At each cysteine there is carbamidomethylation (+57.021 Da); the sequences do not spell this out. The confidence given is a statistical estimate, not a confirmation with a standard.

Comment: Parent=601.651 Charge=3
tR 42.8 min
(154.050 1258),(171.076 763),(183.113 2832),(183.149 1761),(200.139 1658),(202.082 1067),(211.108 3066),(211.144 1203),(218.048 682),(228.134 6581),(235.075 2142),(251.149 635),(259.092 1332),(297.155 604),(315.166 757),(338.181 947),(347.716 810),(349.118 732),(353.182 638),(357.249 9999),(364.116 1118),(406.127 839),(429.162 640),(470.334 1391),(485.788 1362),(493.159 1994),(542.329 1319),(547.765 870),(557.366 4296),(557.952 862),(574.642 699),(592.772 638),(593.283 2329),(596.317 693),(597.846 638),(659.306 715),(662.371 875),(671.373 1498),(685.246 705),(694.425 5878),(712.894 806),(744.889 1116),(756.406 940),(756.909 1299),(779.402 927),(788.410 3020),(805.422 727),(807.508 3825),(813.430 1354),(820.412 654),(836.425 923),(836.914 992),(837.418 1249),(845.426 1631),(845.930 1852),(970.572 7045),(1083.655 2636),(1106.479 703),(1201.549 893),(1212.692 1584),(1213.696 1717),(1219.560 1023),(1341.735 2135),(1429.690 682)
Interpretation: INSM[Oxidation]EEIYLHSLPIK (0.99)
Mods: oxidation on M4 | Formula: C81H131N19O25S | Monoisotopic mass: 1801.9284 Da | Share of listed intensity explained: 83% | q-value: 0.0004
Identified fragments: 183.15 [LP-CO internal], 200.14 [a2], 202.08 [NS internal], 211.11 [b2-NH3], 211.14 [LP internal], 228.13 [b2], 235.08 [SM[Oxidation] internal], 251.15 [LH internal], 259.09 [EE internal], 297.16 [b3-H2O], 315.17 [b3], 338.18 [LHS internal], 347.72 [y6^2+], 349.12 [NSM[Oxidation] internal], 357.25 [y3], 364.12 [SM[Oxidation]E internal], 406.13 [M[Oxidation]EE internal], 470.33 [y4], 485.79 [y8^2+], 493.16 [SM[Oxidation]EE internal], 542.33 [y9^2+], 557.37 [y5], 597.85 [y10-H2O^2+], 662.37 [y11-H2O^2+], 671.37 [y11^2+], 694.43 [y6], 712.89 [y12-CH4SO^2+], 744.89 [y12^2+], 756.41 [y13-CH4SO^2+], 756.91 [y13-CH4SO^2+ 13C], 779.40 [y13-H2O^2+], 788.41 [y13^2+], 807.51 [y7], 813.43 [y14-CH4SO^2+], 820.41 [b14-NH3^2+], 836.43 [y14-H2O^2+], 836.91 [y14-NH3^2+], 837.42 [y14-NH3^2+ 13C], 845.43 [y14^2+], 845.93 [y14^2+ 13C], 970.57 [y8], 1083.66 [y9], 1212.69 [y10], 1213.70 [y10 13C], 1341.74 [y11]

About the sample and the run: Sample details: organism: Botrytis cinerea; strain: B05.10; material: mycelium; genotype: wild type; medium: YEPD; extract: anti-lactyllysine enriched tryptic peptides. Digestion protease: trypsin. Data were collected with HCD fragmentation on Q Exactive HF.